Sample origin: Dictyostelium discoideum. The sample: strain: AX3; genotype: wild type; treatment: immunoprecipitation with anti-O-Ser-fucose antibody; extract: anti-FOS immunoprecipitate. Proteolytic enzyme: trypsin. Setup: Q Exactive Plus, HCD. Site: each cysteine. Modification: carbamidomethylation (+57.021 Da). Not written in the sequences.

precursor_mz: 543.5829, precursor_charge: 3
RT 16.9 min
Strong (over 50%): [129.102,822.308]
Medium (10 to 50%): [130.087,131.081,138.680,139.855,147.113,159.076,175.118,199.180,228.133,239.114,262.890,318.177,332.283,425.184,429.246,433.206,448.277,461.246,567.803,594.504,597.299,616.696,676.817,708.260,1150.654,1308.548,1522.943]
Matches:
  TGVTHTPINCDDGNK (confidence 99%)
PTMs: only the fixed ones
Molecular formula: C65H105N21O26S
Theoretical neutral mass: 1627.7260 Da
Matched intensity: 55%
Protein: Extracellular matrix protein A (ecmA, Q54YG2)
Residues the ladder does not order: T1-G2, V3-T6, P7-I8, C10-D11
Fragment assignments:
- 129.102: y1-H2O
- 130.087: y1-NH3
- 131.081: y2^2+
- 147.113: y1
- 159.076: b2
- 318.177: y3
- 433.206: y4
- 461.246: b9^2+
- 597.299: b6
- 708.260: y6
- 822.308: y7